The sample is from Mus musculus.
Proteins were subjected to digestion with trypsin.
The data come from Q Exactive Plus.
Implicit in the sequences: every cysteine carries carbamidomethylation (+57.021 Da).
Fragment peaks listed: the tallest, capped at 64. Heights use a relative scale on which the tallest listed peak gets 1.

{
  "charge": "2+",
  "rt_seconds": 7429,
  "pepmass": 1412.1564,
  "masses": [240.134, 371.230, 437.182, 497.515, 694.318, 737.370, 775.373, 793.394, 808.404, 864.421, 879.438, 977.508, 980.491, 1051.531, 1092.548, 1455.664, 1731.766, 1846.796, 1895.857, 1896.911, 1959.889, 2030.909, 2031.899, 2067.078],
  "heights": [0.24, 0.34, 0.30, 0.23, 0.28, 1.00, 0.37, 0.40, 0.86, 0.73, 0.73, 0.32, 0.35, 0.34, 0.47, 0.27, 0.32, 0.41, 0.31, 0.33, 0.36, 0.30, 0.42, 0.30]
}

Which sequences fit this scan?
EKLCYVALDFEQEM(+15.99)ATAASSSSLEK (99%)

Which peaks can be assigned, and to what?
240.134: b2-H2O+; 371.230: b3+; 437.182: int. LCY; 694.318: b5+; 737.370: y7+; 775.373: b6-H2O+; 793.394: b6+; 808.404: y8+; 864.421: b7+; 879.438: y9+; 977.508: b8+; 980.491: y10+; 1051.531: y11+; 1092.548: b9+; 1455.664: y14+; 1731.766: y16+; 1846.796: y17+; 1959.889: y18+; 2030.909: y19+; 2031.899: y19+ 13C

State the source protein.
Actin, cytoplasmic 2 (Actg1, P63260), residues 214 to 238; number of other genes with the same peptide: 1.

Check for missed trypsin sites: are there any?
The sequence shows 1: after K2.